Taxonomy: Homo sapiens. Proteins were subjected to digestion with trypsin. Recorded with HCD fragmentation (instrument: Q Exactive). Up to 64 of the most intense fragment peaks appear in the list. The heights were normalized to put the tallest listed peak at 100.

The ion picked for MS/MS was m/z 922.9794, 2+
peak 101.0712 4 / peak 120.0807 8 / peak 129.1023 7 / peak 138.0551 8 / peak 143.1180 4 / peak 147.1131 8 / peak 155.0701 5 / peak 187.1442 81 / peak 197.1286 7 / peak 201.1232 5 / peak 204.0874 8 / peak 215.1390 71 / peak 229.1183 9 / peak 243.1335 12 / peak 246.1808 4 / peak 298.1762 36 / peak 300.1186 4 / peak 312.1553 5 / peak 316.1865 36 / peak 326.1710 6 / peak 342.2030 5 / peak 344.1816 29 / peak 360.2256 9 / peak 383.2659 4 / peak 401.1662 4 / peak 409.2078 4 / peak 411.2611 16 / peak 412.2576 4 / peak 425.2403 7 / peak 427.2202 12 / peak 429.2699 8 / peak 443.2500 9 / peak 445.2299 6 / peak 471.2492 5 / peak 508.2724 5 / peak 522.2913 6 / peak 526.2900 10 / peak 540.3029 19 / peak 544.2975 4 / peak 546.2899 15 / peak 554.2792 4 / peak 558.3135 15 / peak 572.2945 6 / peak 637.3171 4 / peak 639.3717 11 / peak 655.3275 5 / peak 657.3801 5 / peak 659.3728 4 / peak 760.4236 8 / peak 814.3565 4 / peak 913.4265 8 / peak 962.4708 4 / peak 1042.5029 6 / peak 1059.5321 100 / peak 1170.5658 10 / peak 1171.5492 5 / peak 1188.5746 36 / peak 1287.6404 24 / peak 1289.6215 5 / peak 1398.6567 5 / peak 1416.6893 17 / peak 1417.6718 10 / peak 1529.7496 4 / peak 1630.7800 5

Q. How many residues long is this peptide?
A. Length: 16 residues.

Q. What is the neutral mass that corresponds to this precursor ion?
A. Computed: 1843.944 Da. Method: (m/z − 1.00728) × 2.

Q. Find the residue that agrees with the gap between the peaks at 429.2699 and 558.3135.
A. That is a gap of 129.0436, so it matches glutamate (E) (residue mass 129.0426).

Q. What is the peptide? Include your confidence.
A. TITLEVEPSDTIE[Carbamidomethyl]NVK (90%)

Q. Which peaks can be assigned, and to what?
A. 147.1131 [y1], 246.1808 [y2], 360.2256 [y3], 546.2899 [y4], 659.3728 [y5], 760.4236 [y6], 962.4708 [y8], 1059.5321 [y9], 1188.5746 [y10], 1287.6404 [y11], 1416.6893 [y12], 215.1390 [b2], 316.1865 [b3], 429.2699 [b4], 558.3135 [b5], 657.3801 [b6], 129.1023 [y1-H2O], 1042.5029 [y9-NH3], 1170.5658 [y10-H2O], 1171.5492 [y10-NH3], 1398.6567 [y12-H2O], 197.1286 [b2-H2O], 298.1762 [b3-H2O], 411.2611 [b4-H2O], 540.3029 [b5-H2O], 639.3717 [b6-H2O], 187.1442 [a2], 201.1232 [int. EV-CO], 229.1183 [int. EV], 243.1335 [int. LE], 300.1186 [int. PSD], 326.1710 [int. VEP], 342.2030 [int. LEV], 344.1816 [int. TLE], 401.1662 [int. PSDT], 443.2500 [int. TLEV]